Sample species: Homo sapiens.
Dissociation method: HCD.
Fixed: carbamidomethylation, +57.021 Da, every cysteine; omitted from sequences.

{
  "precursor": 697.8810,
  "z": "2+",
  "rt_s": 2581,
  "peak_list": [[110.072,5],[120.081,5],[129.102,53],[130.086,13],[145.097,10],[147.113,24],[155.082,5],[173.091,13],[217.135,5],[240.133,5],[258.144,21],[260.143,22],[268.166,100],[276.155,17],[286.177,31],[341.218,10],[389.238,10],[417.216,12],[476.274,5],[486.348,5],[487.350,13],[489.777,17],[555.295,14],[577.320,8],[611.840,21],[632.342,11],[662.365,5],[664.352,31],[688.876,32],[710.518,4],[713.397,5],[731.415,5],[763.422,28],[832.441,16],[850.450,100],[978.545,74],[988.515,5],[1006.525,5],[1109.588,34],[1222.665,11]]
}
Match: ATLMKSVSTSLEK - almost certain
Elemental formula: C59H107N15O21S | Intensity explained: 94% | Cleavages seen: 12 of 12 | Species: Homo sapiens | Observed mass: 1393.747 Da | Stretches of unproven order: none
Peaks accounted for: 129.102 = y1-H2O+, 130.086 = y1-NH3+, 145.097 = a2+, 147.113 = y1+, 155.082 = b2-H2O+, 173.091 = b2+, 258.144 = y2-H2O+, 260.143 = MK internal, 268.166 = b3-H2O+, 276.155 = y2+, 286.177 = b3+, 389.238 = y3+, 417.216 = b4+, 476.274 = y4+, 489.777 = y9++, 555.295 = y10++, 577.320 = y5+, 611.840 = y11++, 632.342 = b6+, 662.365 = y12++, 664.352 = y6+, 688.876 = prec-H2O++, 713.397 = b7-H2O+, 731.415 = b7+, 763.422 = y7+, 832.441 = y8-H2O+, 850.450 = y8+, 978.545 = y9+, 988.515 = b10-H2O+, 1006.525 = b10+, 1109.588 = y10+, 1222.665 = y11+